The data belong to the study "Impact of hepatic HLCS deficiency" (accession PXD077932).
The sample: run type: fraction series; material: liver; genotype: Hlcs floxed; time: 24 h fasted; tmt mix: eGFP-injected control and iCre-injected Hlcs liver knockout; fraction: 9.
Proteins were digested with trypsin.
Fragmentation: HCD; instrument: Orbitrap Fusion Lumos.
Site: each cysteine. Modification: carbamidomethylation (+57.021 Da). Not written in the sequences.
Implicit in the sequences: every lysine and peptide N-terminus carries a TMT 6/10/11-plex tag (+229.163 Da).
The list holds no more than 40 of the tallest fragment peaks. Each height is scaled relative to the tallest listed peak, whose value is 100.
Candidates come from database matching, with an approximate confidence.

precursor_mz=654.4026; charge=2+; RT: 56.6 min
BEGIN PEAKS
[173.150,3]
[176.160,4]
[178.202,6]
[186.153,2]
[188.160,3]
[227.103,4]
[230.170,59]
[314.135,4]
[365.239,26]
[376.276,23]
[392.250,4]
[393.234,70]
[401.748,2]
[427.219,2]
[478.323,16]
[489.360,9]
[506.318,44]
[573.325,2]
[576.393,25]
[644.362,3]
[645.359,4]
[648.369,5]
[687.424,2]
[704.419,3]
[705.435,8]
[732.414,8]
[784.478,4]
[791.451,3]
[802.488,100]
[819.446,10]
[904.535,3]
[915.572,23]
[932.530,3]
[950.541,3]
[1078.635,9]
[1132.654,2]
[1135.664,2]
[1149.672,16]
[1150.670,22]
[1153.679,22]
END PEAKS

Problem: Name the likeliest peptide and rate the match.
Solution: YLPESLK - 99%

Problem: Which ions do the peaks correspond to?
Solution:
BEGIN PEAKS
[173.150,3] ?
[176.160,4] ?
[178.202,6] ?
[186.153,2] ?
[188.160,3] ?
[227.103,4] internal-PE
[230.170,59] tag ion
[314.135,4] internal-PES
[365.239,26] a1
[376.276,23] y1
[392.250,4] ?
[393.234,70] b1
[401.748,2] y5^2+
[427.219,2] internal-LPES
[478.323,16] a2
[489.360,9] y2
[506.318,44] b2
[573.325,2] ?
[576.393,25] y3
[644.362,3] ?
[645.359,4] ?
[648.369,5] ?
[687.424,2] y4-H2O
[704.419,3] a4
[705.435,8] y4
[732.414,8] b4
[784.478,4] y5-H2O
[791.451,3] a5
[802.488,100] y5
[819.446,10] b5
[904.535,3] a6
[915.572,23] y6
[932.530,3] b6
[950.541,3] ?
[1078.635,9] ?
[1132.654,2] ?
[1135.664,2] ?
[1149.672,16] ?
[1150.670,22] ?
[1153.679,22] ?
END PEAKS

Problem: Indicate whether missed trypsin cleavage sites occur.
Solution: No, none.